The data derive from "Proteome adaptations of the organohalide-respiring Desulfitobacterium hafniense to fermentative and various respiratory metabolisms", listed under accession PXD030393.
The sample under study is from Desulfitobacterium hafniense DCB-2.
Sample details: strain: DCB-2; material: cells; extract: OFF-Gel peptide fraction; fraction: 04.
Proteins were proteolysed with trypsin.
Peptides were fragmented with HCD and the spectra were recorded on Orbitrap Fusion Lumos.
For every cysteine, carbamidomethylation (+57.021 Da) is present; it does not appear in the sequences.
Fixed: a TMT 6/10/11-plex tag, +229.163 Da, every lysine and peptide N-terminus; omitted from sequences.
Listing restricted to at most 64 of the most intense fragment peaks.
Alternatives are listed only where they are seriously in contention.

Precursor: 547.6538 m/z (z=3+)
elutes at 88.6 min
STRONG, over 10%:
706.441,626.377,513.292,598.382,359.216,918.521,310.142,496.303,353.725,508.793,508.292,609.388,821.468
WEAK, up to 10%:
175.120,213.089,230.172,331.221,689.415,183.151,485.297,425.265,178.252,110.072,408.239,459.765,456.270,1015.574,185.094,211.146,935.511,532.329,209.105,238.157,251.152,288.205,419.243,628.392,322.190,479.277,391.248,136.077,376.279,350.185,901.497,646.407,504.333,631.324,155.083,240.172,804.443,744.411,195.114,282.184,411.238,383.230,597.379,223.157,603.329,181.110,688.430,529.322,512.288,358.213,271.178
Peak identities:
- y(1), 175.120
- y(2), 288.205
- y(3), 425.265
- y(4), 496.303
- y(5), 609.388
- y(6), 706.441
- y(6)^2+, 353.725
- y(7), 821.468
- y(7)^2+, 411.238
- y(8), 918.521
- y(8)^2+, 459.765
- y(9), 1015.574
- y(9)^2+, 508.292
- b(1), 359.216
- b(2), 456.270
- b(3), 513.292
- b(4), 626.377
- b(7), 935.511
- y(2)-NH3, 271.178
- y(3)-NH3, 408.239
- y(4)-NH3, 479.277
- y(6)-NH3, 689.415
- y(7)-NH3, 804.443
- y(8)-NH3, 901.497
- a(1), 331.221
- a(3), 485.297
- a(4), 598.382
- int PG, 155.083
- int AH-CO, 181.110
- int LP-CO, 183.151
- int PD-CO, 185.094
- int PP, 195.114
- int AH, 209.105
- int LP, 211.146
- int PD, 213.089
- int HL-CO, 223.157
- int HL, 251.152
- int PLA, 282.184
- int PPD, 310.142
- int LAH, 322.190
- int PLAH, 419.243
- int PLAHL, 532.329
- int PDPLAH, 631.324
- imm. H, 110.072
- whole tag, 230.172
- y(9)^2+ 13C, 508.793
Proposed peptides:
  EPGLPPDPLAHLR (confident, 99%)
PTMs: only the fixed ones
Precursor error: +8.9 ppm
Explained intensity: 94%
Protein match: Anthranilate synthase (Dhaf_4375, B8FVH8)
Position in protein: 65-77
Stretches of unproven order: none